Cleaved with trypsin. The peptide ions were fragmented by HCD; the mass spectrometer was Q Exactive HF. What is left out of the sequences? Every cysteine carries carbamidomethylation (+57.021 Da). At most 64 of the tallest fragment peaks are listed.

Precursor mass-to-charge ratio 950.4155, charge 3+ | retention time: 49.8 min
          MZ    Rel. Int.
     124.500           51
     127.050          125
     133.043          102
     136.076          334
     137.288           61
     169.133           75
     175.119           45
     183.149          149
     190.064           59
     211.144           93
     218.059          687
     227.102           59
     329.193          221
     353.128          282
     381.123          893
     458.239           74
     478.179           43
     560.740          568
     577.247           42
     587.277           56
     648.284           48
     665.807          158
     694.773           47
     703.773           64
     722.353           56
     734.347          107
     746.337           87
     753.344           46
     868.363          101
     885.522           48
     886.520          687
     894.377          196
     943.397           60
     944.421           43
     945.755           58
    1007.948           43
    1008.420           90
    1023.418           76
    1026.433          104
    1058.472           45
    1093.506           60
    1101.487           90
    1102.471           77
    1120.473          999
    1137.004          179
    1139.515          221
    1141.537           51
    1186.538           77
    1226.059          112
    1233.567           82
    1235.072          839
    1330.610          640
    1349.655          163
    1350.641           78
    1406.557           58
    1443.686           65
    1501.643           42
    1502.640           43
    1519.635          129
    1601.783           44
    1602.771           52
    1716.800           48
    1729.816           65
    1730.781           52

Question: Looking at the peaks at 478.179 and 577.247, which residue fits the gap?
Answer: Measured gap 99.068 versus residue mass 99.068: a match to valine (V).

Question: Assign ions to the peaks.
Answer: y1 +R 175.119; y3 +PG 329.193; y4 +E 458.239; y5 +E 587.277; y6 +F 734.347; y7 +C 894.377; y8 +E 1023.418; y9 +P 1120.473; y9(2+) 560.740; y10 +L 1233.567; y11 +P 1330.610; y11(2+) 665.807; y12 +L 1443.686; y12(2+) 722.353; y14 +GT 1601.783; y15 +D 1716.800; y19(2+) 1101.487; y20(2+) +A 1137.004; y21(2+) +V 1186.538; y22(2+) +P 1235.072; b2 +CG 218.059; b3 +Y 381.123; b4 +P 478.179; b5 +V 577.247; b6 +A 648.284; b13 1406.557; b13(2+) 703.773; b14 +L 1519.635; y9-18 1102.471; y22-18(2+) 1226.059; b13-18(2+) 694.773; b14-18 1501.643; a1 133.043; a2 190.064; a3 353.128; prec-18(3+) 944.421; int. LP-28 183.149; int. LP 211.144; int. PE 227.102; imm. Y 136.076; b14-18+i 1502.640

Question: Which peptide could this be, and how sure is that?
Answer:
- CGYPVASTCHDGTLPLPECFEEPGR: 0.99